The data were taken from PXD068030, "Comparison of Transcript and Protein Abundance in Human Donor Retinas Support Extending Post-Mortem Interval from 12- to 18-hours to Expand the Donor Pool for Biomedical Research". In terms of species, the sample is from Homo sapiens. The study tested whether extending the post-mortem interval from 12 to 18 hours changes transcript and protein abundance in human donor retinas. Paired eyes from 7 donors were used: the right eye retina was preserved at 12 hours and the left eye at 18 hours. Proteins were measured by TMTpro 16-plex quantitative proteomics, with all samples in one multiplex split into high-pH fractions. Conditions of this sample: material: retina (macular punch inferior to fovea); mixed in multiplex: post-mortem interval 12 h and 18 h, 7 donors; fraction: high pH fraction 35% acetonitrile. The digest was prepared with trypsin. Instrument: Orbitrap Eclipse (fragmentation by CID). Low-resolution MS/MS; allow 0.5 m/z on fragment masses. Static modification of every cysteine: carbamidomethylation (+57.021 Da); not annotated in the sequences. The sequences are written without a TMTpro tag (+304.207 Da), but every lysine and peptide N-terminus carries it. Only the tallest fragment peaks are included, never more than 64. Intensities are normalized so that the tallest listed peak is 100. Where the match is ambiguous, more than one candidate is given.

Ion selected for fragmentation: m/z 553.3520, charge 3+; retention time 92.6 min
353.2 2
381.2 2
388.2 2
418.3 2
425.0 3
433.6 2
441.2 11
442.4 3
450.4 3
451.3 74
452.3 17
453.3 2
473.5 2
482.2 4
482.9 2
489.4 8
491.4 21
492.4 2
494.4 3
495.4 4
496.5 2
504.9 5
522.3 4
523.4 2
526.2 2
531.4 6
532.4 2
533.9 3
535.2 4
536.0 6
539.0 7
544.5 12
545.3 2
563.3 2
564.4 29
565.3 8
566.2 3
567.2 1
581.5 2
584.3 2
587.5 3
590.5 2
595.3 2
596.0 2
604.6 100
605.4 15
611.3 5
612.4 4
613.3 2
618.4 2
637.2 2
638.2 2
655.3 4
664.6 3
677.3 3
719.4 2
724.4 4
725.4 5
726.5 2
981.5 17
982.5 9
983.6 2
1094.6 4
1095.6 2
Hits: {"LLSTFDLIK": "99%"}
Modified residues: only the fixed ones | Calculated monoisotopic mass: 1657.0311 Da | Explained intensity: 64% | Bond coverage: 5 of 8 | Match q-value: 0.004 | From protein: Long-chain fatty acid transport protein 6 (SLC27A6, Q9Y2P4) | Species: Homo sapiens | Observed mass: 1657.034 Da
Peak identities:
353.2 2 none
381.2 2 none
388.2 2 none
418.3 2 none
425.0 3 none
433.6 2 none
441.2 11 none
442.4 3 none
450.4 3 none
451.3 74 y1
452.3 17 y1 13C
453.3 2 none
473.5 2 none
482.2 4 b6-H2O^2+
482.9 2 none
489.4 8 none
491.4 21 b6^2+
492.4 2 none
494.4 3 none
495.4 4 none
496.5 2 none
504.9 5 none
522.3 4 none
523.4 2 none
526.2 2 none
531.4 6 b2
532.4 2 b2 13C
533.9 3 none
535.2 4 none
536.0 6 none
539.0 7 none
544.5 12 none
545.3 2 none
563.3 2 none
564.4 29 y2
565.3 8 y2 13C
566.2 3 none
567.2 1 none
581.5 2 none
584.3 2 none
587.5 3 none
590.5 2 none
595.3 2 b8-H2O^2+
596.0 2 none
604.6 100 b8^2+
605.4 15 none
611.3 5 none
612.4 4 none
613.3 2 none
618.4 2 none
637.2 2 none
638.2 2 none
655.3 4 none
664.6 3 none
677.3 3 none
719.4 2 b4
724.4 4 none
725.4 5 none
726.5 2 none
981.5 17 b6
982.5 9 b6 13C
983.6 2 none
1094.6 4 b7
1095.6 2 b7 13C